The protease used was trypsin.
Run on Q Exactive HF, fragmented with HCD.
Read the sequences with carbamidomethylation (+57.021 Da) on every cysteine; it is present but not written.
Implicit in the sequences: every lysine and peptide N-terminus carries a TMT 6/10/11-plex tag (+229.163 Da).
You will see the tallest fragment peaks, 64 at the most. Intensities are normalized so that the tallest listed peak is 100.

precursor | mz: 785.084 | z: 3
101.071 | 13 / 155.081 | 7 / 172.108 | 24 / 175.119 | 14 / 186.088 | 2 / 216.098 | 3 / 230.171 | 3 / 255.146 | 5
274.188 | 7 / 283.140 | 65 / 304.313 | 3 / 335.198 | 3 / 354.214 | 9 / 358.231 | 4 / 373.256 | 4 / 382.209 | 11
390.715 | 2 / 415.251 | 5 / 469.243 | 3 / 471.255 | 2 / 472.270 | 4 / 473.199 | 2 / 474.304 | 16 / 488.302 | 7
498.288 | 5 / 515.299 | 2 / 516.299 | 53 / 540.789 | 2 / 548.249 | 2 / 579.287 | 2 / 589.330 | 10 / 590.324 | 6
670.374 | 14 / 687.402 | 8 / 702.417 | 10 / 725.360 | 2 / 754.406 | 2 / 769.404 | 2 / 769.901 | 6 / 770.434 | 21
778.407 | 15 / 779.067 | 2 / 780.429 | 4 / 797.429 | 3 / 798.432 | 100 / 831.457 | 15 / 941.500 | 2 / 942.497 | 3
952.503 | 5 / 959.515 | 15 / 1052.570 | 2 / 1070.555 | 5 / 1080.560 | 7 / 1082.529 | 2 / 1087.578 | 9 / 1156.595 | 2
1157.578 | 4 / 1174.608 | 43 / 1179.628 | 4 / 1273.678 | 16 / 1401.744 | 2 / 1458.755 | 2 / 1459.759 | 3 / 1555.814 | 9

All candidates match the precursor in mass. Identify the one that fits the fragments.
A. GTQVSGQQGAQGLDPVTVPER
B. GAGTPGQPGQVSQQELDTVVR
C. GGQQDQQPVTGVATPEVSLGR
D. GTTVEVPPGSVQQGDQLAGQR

GAGTPGQPGQVSQQELDTVVR, labeled B.

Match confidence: secure
Matched peaks:
101.07	imm(Q)
155.08	PG internal
175.12	y1
186.09	GQ internal
216.10	SQ internal
230.17	tag ion
274.19	y2
283.14	PGQ internal
358.23	b2
373.26	y3
382.21	PGQV internal
415.25	b3
469.24	PGQVS internal
471.26	y8-H2O^2
473.20	SQQE internal
474.30	y4
488.30	a4
498.29	b4-H2O
516.30	b4
579.29	y10-NH3^2
589.33	y5
670.37	b6
702.42	y6
769.40	y14-H2O^2
769.90	y14-NH3^2
770.43	a7
778.41	y14^2
780.43	b7-H2O
798.43	b7
831.46	y7
941.50	y8-H2O
942.50	y8-NH3
952.50	b9
959.52	y8
1052.57	a10
1070.56	y9-NH3
1080.56	b10
1087.58	y9
1156.60	y10-H2O
1157.58	y10-NH3
1174.61	y10
1179.63	b11
1273.68	y11
1401.74	y12
1458.76	y13
1459.76	y13+i
1555.81	y14